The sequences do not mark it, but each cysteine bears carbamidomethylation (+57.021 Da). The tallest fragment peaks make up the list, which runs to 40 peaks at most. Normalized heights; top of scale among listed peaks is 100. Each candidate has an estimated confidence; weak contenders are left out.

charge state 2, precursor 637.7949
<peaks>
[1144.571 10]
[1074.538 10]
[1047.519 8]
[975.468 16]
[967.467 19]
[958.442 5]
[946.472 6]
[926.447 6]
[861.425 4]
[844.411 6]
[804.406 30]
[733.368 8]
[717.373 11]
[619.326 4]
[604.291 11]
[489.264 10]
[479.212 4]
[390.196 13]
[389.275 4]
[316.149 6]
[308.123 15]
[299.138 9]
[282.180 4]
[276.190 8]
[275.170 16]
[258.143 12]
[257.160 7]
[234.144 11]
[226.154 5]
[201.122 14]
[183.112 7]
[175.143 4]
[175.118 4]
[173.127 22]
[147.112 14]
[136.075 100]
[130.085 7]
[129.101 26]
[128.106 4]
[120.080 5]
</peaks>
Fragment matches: Imm-Y (136.075), y7 (804.406), y1-H2O (129.101), int. SL-CO (173.127), y8 (967.467), y2 (275.170), b3 (308.123), int. SL (201.122), y1 (147.112), y3 (390.196), y2-NH3 (258.143), y5 (604.291), y6 (717.373), y4 (489.264), int. SL-H2O (183.112), y2-H2O (257.160), y1-NH3 (130.085), int. SLD (316.149), int. YSLD (479.212)
Putative peptide: SGYYSLDVDQK
Certainty: 0.99
Runners-up: none
Molecular formula: C56H83N13O21
Monoisotopic mass: 1273.5826 Da
Mass error: -5.8 ppm
Intensity explained: 71%
Bonds covered: 8 of 10
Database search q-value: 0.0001
Organism: Flavobacterium johnsoniae
Order not shown by the fragments: S1-Y3

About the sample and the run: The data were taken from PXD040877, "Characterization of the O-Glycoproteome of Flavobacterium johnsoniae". Sampled organism(s): Flavobacterium johnsoniae UW101. Recorded for this sample: strain: UW101; material: soluble fraction; extract: SDS-PAGE gel bands, trypsin digest. Protease used: trypsin. Measured on Orbitrap Fusion Lumos.